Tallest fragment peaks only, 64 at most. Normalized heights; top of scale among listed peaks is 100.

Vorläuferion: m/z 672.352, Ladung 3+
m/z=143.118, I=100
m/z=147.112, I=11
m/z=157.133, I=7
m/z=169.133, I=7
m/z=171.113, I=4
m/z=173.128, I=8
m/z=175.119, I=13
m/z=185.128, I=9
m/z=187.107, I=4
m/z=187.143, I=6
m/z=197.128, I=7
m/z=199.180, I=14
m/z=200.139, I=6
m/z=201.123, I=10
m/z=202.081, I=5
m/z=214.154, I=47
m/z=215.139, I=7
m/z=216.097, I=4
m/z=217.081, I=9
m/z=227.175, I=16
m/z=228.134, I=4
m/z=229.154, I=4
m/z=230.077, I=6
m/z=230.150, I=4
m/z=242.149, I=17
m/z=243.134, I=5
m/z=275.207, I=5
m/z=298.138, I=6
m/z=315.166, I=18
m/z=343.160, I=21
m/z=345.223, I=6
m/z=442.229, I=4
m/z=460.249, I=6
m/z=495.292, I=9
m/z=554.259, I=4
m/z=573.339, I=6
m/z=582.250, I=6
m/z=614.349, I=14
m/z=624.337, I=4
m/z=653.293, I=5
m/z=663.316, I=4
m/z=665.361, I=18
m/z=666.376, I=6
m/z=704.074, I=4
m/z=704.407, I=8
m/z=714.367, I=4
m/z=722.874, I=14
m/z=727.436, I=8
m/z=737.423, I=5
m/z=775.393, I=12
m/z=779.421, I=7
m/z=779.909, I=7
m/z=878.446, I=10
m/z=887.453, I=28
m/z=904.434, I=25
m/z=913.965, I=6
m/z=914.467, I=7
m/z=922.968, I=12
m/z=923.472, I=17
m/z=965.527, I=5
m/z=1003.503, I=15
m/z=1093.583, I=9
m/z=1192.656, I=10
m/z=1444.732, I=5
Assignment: (cam)-LASELDHVQEVLEGYKK
Estimated confidence: fair
Competing matches: none found
Measured neutral mass: 2014.034 Da
Fragment ions:
| m/z | ion |
|---|---|
| 143.118 | a1 |
| 214.154 | a2 |
| 887.453 | y15^2 |
| 665.361 | y11^2 |
| 242.149 | b2 |
| 923.472 | y16^2 13C |
| 722.874 | y12^2 |
| 922.968 | y16^2 |
| 147.112 | y1 |
| 878.446 | y15-H2O^2 |
| 1192.656 | y10 |
| 1093.583 | y9 |
| 495.292 | y4 |
| 217.081 | int. SE |
| 914.467 | y16-NH3^2 |
| 215.139 | int. EL-CO |
| 779.421 | y13^2 |
| 913.965 | y16-H2O^2 |
| 200.139 | int. VQ-CO |
| 737.423 | y6 |
| 243.134 | int. EL |
| 275.207 | y2 |
| 965.527 | y8 |
| 1444.732 | y12 |
| 171.113 | b1 |
| 714.367 | y12-NH3^2 |
| 624.337 | y5 |
| 228.134 | int. VQ |

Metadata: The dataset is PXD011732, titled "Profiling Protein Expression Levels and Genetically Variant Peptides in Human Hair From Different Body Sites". The sample originates from Homo sapiens. The proteins had been digested by trypsin. MS/MS on Q Exactive, fragmentation by HCD.